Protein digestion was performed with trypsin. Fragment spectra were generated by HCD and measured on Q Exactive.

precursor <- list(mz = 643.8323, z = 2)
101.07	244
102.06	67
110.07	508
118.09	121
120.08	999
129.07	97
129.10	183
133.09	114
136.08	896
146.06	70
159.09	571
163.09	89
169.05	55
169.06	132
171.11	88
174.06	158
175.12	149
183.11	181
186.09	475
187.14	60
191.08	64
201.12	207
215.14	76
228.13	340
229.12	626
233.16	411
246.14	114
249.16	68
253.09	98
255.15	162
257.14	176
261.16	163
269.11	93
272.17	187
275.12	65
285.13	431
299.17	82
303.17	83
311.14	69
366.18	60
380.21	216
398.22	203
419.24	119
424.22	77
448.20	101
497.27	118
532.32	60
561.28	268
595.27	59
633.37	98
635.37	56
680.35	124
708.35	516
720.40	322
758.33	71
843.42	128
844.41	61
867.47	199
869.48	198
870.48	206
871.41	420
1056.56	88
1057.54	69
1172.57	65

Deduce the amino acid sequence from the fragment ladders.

At charge 2+, a precursor m/z of 643.8323 gives a neutral mass of 1285.650 Da.

y ladder, read from the C-terminal end, beginning with water plus a proton (19.018):
y1 118.09: +99.07 = V
y2 246.14: +128.05 = Q
y3 303.17: +57.03 = G
Delta (MH+ - last y): 983.49 = an unread stretch

b ions read from the N-terminal end; the starting point is a proton (1.007):
b2 285.13: +284.12 = possibly F + H
b3 398.22: +113.09 = L/I
b4 561.28: +163.06 = Y
b5 708.35: +147.07 = F
b6 871.41: +163.06 = Y

The complement of y 303.17 lies 113.08 from b 871.41: L/I

What the steps support is (284.12 Da)LYFYLGQV; they leave the rest open. Any L could be I.

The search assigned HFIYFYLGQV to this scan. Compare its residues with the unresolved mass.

Gap 284.12 -> HF (284.127)
The peptide's calculated mass is 1285.650 Da.

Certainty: high
Ions assigned: 101.07 Q immonium, 110.07 H immonium, 118.09 y1, 120.08 F immonium, 136.08 Y immonium, 171.11 internal-LG, 186.09 internal-GQ, 228.13 y2-H2O, 229.12 y2-NH3, 233.16 internal-FI-CO, 246.14 y2, 257.14 a2, 261.16 internal-FI, 285.13 b2, 299.17 internal-LGQ, 303.17 y3, 311.14 internal-YF, 380.21 b3-H2O, 398.22 b3, 424.22 internal-FIY, 561.28 b4, 680.35 a5, 708.35 b5, 843.42 a6, 871.41 b6